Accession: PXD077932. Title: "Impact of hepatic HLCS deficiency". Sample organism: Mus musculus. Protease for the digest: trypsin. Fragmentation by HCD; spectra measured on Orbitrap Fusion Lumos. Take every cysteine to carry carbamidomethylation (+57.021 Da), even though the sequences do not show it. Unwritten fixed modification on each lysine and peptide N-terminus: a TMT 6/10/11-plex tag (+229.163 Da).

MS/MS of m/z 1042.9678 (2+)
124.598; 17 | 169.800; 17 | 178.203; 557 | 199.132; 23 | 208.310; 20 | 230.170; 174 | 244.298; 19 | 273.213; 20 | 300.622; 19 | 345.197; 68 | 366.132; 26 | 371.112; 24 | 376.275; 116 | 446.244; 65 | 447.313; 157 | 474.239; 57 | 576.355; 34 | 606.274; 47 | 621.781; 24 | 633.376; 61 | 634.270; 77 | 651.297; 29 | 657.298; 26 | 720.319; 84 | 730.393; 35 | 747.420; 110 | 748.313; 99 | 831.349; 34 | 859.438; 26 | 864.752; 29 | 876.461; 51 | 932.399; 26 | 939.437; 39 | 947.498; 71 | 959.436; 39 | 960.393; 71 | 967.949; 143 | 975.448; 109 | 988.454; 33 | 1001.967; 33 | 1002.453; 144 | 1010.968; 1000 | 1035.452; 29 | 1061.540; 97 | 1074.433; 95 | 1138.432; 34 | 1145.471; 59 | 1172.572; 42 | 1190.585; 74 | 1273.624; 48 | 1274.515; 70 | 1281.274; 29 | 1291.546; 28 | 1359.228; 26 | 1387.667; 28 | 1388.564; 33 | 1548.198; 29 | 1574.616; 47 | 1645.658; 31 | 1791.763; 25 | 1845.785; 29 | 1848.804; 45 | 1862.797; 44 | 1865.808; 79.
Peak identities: 376.275 y1 +K, 447.313 y2 +A, 576.355 y3 +E, 633.376 y4 +G, 747.420 y5 +N, 876.461 y6 +E, 947.498 y7 +A, 1061.540 y8 +N, 1190.585 y9 +E, 345.197 b1 +D, 474.239 b2 +E, 634.270 b3 +C, 748.313 b4 +N, 1138.432 b7 +M(+15.99)EN, 730.393 y5-NH3, 859.438 y6-NH3, 1172.572 y9-H2O, 1273.624 y10-CH4SO, 1387.667 y11-CH4SO, 831.349 b5-CH4SO, 960.393 b6-CH4SO, 1074.433 b7-CH4SO, 1145.471 b8-CH4SO, 1274.515 b9-CH4SO, 1388.564 b10-CH4SO, 1574.616 b12-CH4SO, 1645.658 b13-CH4SO, 446.244 a2, 606.274 a3, 720.319 a4, 1010.968 precursor-CH4SO^2+, 230.170 tag ion
Best hit: DECNM(+15.99)ENAENGEAK
Match confidence: high
Share of listed intensity explained: 64%; Protein: High mobility group nucleosome-binding domain-containing protein 5 (Hmgn5, Q9JL35); Location: 70-83; Neutral mass: 2083.921 Da; Residues the ladder does not order: none